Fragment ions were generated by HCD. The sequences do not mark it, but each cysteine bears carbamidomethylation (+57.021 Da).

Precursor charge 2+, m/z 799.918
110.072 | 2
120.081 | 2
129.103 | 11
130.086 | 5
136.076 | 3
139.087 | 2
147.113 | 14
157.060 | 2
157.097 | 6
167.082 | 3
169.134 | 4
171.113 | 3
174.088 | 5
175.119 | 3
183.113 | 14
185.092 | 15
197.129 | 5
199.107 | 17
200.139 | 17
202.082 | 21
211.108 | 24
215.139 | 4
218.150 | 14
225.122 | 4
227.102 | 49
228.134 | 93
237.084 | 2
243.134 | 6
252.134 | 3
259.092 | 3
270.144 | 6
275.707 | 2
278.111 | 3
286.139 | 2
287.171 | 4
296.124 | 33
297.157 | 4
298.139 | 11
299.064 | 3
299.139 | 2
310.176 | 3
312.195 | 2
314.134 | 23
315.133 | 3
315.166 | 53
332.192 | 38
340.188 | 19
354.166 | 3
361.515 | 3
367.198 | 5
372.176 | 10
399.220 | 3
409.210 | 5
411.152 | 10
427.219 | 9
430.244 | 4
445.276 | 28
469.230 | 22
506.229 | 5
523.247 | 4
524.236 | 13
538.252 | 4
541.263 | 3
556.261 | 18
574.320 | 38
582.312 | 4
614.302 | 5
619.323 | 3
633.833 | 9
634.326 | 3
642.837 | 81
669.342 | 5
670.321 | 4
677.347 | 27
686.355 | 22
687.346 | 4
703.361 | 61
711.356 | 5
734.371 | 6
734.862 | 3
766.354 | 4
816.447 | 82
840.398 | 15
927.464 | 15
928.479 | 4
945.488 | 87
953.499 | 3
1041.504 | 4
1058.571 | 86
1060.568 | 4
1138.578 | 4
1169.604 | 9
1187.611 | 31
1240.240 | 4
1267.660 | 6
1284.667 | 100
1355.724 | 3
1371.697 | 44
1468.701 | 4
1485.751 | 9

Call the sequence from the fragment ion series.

The precursor ion at m/z 799.918 carries charge 2+, so its neutral mass is 1597.821 Da.

y ions read from the C-terminal end; the starting point is water plus a proton (19.018):
y1 147.113: +128.095 = K
y2 218.150: +71.037 = A
y3 332.192: +114.042 = N
y4 445.276: +113.084 = L/I
y5 574.320: +129.044 = E
y6 703.361: +129.041 = E
y7 816.447: +113.086 = L/I
y8 945.488: +129.041 = E
y9 1058.571: +113.083 = L/I
y10 1187.611: +129.040 = E
y11 1284.667: +97.056 = P
y12 1371.697: +87.030 = S
y13 1485.751: +114.054 = N
Gap from the last y ion to MH+: 113.08 = L/I

The b series is read from the N-terminus and starts from a proton (1.007):
b2 228.134: +227.127 = possibly A + R, or L/I + N, or Q + V
b3 315.166: +87.032 = S
b5 541.263: +226.097 = possibly E + P

We match the spectrum to INSPELELEELNAK, calculated mass 1597.820 Da. The mass differences alone cannot distinguish L from I.

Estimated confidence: firm
Peak labels: y1-H2O (129.10) | y1-NH3 (130.09) | y1 (147.11) | internal SP-CO (157.10) | internal SP-H2O (167.08) | internal NS-CO (174.09) | internal SP (185.09) | internal PE-CO (199.11) | a2 (200.14) | internal NS (202.08) | b2-NH3 (211.11) | internal EL-CO (215.14) | y2 (218.15) | internal EL-H2O (225.12) | internal PE (227.10) | b2 (228.13) | internal EL (243.13) | internal EE (259.09) | a3 (287.17) | internal SPE-H2O (296.12) | b3-H2O (297.16) | b3-NH3 (298.14) | internal SPE (314.13) | b3 (315.17) | y3 (332.19) | internal PEL (340.19) | internal ELE-H2O (354.17) | internal ELE (372.18) | internal SPEL (427.22) | y4 (445.28) | internal PELE (469.23) | b5-H2O (523.25) | b5-NH3 (524.24) | b5 (541.26) | y5 (574.32) | internal PELEL (582.31) | y11-H2O++ (633.83) | y11-NH3++ (634.33) | y11++ (642.84) | y12-H2O++ (677.35) | y12++ (686.36) | y6 (703.36) | internal PELELE (711.36) | y13-H2O++ (734.37) | y13-NH3++ (734.86) | b7-NH3 (766.35) | y7 (816.45) | y8 (945.49) | y9 (1058.57) | y10-H2O (1169.60) | y10 (1187.61) | y11 (1284.67) | y12 (1371.70) | y13 (1485.75)